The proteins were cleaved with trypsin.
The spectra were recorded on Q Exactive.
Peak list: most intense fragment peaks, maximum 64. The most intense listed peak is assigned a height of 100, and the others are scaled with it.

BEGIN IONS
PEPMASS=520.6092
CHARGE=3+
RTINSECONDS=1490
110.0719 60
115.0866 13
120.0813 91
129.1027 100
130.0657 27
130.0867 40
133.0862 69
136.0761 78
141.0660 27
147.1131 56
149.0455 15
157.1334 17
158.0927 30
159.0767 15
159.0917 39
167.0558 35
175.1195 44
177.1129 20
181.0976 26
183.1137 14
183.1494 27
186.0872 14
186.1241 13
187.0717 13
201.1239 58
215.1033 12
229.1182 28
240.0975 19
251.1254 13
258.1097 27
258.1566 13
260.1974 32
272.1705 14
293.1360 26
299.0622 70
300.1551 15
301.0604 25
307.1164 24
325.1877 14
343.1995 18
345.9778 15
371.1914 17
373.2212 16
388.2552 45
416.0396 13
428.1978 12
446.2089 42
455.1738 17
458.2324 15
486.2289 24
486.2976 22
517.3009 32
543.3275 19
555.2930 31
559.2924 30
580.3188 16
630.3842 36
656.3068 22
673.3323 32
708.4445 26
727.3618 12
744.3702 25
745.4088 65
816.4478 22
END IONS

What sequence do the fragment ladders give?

The neutral mass calculated from the precursor m/z 520.6092 and charge 3+ is 1558.806 Da.

y ladder (C-terminus first), start = water + proton (19.018):
y1 147.1131: +128.0953 = K
y2 260.1974: +113.0843 = L/I
y? 388.2552: +128.0578 = perhaps Q, or A + G (order unknown)
y? 517.3009: +129.0457 = E
y? 630.3842: +113.0833 = L/I
y? 745.4088: +115.0246 = D
y? 816.4478: +71.0390 = A
Subtract the last y ion from the whole peptide (MH+): 743.37 = a stretch that the mass alone does not identify

We read the b series from the N-terminus, starting from a proton (1.007):
b? 446.2089: +445.2016 = a stretch that the mass alone does not identify
b? 559.2924: +113.0835 = L/I
b? 673.3323: +114.0399 = N
b? 744.3702: +71.0379 = A

Combined: <445.2016>LNAADLE<128.0578>LK. These steps give only the mass of each gap. Mass does not tell L from I, so L stands for either.

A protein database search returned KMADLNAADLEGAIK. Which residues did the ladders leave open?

- KMAD: calculated 445.200, observed 445.2016
- GA: calculated 128.059, observed 128.0578
The peptide's calculated mass is 1558.802 Da.

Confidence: high, 99%
Fragment annotation:
- 129.1027: y1-H2O
- 130.0867: y1-NH3
- 147.1131: y1
- 258.1097: internal AAD
- 260.1974: y2
- 300.1551: internal ADL
- 371.1914: internal AADL
- 388.2552: y4
- 428.1978: b4-H2O
- 446.2089: b4
- 517.3009: y5
- 559.2924: b5
- 630.3842: y6
- 656.3068: b6-NH3
- 673.3323: b6
- 744.3702: b7
- 745.4088: y7
- 816.4478: y8